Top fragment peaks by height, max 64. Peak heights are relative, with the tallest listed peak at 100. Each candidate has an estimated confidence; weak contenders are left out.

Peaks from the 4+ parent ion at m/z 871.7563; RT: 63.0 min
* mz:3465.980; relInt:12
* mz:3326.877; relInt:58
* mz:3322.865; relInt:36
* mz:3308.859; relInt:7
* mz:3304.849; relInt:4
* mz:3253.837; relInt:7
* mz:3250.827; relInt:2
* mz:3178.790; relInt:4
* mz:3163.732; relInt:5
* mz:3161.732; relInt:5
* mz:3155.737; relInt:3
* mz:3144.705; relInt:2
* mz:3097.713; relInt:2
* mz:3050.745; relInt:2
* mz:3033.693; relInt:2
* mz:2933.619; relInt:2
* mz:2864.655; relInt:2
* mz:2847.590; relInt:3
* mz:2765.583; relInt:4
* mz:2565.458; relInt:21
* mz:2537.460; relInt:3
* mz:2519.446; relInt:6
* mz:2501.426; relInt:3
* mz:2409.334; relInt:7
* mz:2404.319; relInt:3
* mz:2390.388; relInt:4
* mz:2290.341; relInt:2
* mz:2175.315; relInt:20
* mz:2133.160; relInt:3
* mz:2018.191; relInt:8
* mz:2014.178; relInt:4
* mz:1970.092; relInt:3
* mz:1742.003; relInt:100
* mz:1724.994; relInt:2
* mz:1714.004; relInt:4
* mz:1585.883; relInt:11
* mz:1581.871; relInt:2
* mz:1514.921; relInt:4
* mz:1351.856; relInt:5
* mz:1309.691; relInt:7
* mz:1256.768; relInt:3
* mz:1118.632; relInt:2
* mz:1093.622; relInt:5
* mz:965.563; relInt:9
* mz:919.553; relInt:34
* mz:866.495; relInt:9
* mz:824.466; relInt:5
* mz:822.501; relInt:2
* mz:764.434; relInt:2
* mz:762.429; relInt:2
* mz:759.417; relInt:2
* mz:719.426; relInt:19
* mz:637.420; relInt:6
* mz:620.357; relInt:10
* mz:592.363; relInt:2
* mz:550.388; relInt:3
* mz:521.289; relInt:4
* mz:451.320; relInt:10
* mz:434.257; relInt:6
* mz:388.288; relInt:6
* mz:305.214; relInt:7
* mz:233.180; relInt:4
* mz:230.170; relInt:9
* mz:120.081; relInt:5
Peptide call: [TMTpro]-ESVVFVQTDK[TMTpro]PMYK[TMTpro]PGQSVK[TMTpro]
Assignment confidence: firm, 99%
Modifications: a TMTpro tag on the N-terminus, a TMTpro tag on K10, a TMTpro tag on K14 and a TMTpro tag on K20 | Molecular formula: C134[13C]28H263N29[15N]8O43S | Bond coverage: 17 of 19 | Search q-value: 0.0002
Fragment assignments:
Imm-F 120.081
cleaved tag 305.214
b1 434.257
y1 451.320
b2 521.289
y2 550.388
a3 592.363
b3 620.357
y3 637.420
b4 719.426
y5 822.501
int(K[TMTpro]PMY) 824.466
b5 866.495
y6 919.553
b6 965.563
b7 1093.622
b9 1309.691
y7 1351.856
y8 1514.921
a10 1714.004
b10 1742.003
b12 1970.092
b13 2133.160
y11 2175.315
y12 2290.341
y14-H2O 2501.426
y14 2519.446
a14 2537.460
b14 2565.458
y16 2765.583
b17 2847.590
y17 2864.655
b19 3033.693
y19 3050.745

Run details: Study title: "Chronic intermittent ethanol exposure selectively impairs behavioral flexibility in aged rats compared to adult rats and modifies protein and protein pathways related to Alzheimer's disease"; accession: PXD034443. This one is from Rattus norvegicus. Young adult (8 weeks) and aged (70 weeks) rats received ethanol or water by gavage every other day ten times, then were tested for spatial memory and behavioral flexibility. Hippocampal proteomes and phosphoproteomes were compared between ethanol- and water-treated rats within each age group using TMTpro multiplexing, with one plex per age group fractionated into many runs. Conditions of this sample: material: hippocampus; time: young adult (8 weeks old at start); tmt mix: ethanol gavage and water gavage rats; fraction: 13. The digestion used trypsin. The mass spectrometer used for acquisition was Q Exactive HF.